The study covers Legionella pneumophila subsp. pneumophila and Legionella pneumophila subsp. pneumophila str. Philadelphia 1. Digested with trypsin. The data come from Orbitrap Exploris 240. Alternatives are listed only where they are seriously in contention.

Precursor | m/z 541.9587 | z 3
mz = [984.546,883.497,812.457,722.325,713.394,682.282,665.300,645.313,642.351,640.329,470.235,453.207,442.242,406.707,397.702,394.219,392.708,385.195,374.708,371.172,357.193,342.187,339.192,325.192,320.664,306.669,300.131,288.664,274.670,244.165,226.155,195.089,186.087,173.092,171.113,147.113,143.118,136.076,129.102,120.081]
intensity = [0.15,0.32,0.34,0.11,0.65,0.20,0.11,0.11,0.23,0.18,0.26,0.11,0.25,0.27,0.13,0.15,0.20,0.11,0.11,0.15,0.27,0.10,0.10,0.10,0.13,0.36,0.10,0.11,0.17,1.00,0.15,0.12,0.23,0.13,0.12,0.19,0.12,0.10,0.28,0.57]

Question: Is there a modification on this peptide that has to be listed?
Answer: Yes (oxidation on M5).

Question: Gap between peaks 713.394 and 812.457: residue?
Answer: The gap is 99.063, which matches valine (V), residue mass 99.068.

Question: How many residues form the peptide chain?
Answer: 16 residues.

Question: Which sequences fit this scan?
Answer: HGAKM[Oxidation]VTAVANANVPK
Conf.: 99%

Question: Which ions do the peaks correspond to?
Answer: 147.11 -> y1; 244.17 -> y2; 642.35 -> y6; 713.39 -> y7; 812.46 -> y8; 883.50 -> y9; 984.55 -> y10; 195.09 -> b2; 394.22 -> b4; 640.33 -> b6; 320.66 -> b6(2+); 406.71 -> b8(2+); 129.10 -> y1-18; 226.16 -> y2-18; 397.70 -> b8-18(2+); 143.12 -> internal-AV-28; 171.11 -> internal-AV; 173.09 -> internal-TA; 186.09 -> internal-AN; 300.13 -> internal-NAN

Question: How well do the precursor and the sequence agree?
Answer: Calculation gives m/z 541.9594, hence an error of -1.2 ppm.